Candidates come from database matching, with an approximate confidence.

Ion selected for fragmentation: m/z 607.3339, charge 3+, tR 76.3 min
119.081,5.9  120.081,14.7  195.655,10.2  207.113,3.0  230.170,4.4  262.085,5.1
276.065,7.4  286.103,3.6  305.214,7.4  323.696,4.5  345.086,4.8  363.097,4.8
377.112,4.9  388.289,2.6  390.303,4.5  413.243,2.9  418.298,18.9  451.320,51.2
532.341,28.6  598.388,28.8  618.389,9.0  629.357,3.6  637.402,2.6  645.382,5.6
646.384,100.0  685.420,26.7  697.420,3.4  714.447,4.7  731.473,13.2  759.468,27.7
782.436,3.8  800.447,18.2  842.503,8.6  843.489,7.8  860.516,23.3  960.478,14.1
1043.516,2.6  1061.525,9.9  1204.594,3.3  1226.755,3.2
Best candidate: [TMTpro]-INNITC[Carbamidomethyl]DSFK[TMTpro]
Confidence: firm, 99%
Modified residues: a TMTpro tag on the N-terminus, carbamidomethylation on C6 and a TMTpro tag on K10
Theoretical neutral mass: 1818.9795 Da
Explained intensity: 89%
Bond coverage: 9 of 9
Observed mass: 1818.980 Da
Residues the ladder does not order: none
Labelled peaks:
451.320  y1
598.388  y2
685.420  y3
800.447  y4
960.478  y5
1061.525  y6
418.298  b1
532.341  b2
646.384  b3
759.468  b4
860.516  b5
782.436  y4-H2O
1043.516  y6-H2O
629.357  b3-NH3
842.503  b5-H2O
843.489  b5-NH3
1204.594  b8-H2O
390.303  a1
618.389  a3
731.473  a4
262.085  int. TC[Carbamidomethyl]
276.065  int. C[Carbamidomethyl]D
345.086  int. C[Carbamidomethyl]DS-H2O
363.097  int. C[Carbamidomethyl]DS
377.112  int. TC[Carbamidomethyl]D
120.081  imm F
305.214  intact tag

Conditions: The specimen is from Rattus norvegicus. Conditions of this sample: material: hippocampus; time: young adult (8 weeks old at start); tmt mix: ethanol gavage and water gavage rats; fraction: 8. Digestion was done with trypsin. Data were collected on Q Exactive HF.